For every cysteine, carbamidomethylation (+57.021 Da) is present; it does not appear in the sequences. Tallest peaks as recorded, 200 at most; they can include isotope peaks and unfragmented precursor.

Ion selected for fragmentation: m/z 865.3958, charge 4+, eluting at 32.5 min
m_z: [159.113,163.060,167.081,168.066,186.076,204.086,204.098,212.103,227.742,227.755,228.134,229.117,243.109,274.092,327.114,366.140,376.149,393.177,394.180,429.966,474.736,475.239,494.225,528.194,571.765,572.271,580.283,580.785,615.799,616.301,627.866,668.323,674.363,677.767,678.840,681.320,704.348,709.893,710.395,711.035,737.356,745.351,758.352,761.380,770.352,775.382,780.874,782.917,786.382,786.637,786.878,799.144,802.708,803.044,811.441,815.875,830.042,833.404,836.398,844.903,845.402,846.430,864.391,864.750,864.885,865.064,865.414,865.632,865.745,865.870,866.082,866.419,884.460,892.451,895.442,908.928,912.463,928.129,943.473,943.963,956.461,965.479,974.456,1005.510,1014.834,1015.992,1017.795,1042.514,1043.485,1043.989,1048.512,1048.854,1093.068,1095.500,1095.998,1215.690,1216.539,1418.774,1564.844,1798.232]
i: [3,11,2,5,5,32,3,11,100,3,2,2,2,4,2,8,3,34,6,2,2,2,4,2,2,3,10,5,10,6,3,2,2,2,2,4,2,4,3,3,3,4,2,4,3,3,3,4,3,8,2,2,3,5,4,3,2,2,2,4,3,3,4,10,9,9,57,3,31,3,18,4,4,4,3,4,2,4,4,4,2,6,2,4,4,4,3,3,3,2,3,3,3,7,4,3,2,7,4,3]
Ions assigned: 393.18 [y3], 212.10 [b2], 615.80 [b12(2+)], 580.28 [b11(2+)], 1095.50 [b22(2+)], 394.18 [y3 iso1], 616.30 [b12(2+) iso1], 580.79 [b11(2+) iso1], 844.90 [b17(2+)], 494.23 [y4], 745.35 [b15(2+)], 681.32 [b13(2+)], 908.93 [b19(2+)], 1096.00 [b22(2+) iso1], 846.43 [b8], 845.40 [b17(2+) iso1], 775.38 [b7], 376.15 [y3-NH3], 780.87 [b16(2+)], 572.27 [b11-NH3(2+) iso1], 836.40 [b17-NH3(2+)], 571.77 [b11-NH3(2+)], 956.46 [b9-H2O], 758.35 [b7-NH3], 974.46 [b20(2+)], 704.35 [b6]
Ranking:
  NPHVQQAAQNAAMGAAQGAMNQPQTQYSATPNY, probability 0.90
Modifications: none
Molecular formula: C144H220N46O50S2
Calculated monoisotopic mass: 3457.5528 Da
Bond coverage: 15 of 32
Neutral mass: 3457.554 Da
Order not shown by the fragments: N1-P2, H3-Q6, Q9-A11, G14-A15, G18-A19, N21-Q22, P23-A29, P31-Y33

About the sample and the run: The protease used was trypsin. The peptide ions were fragmented by HCD.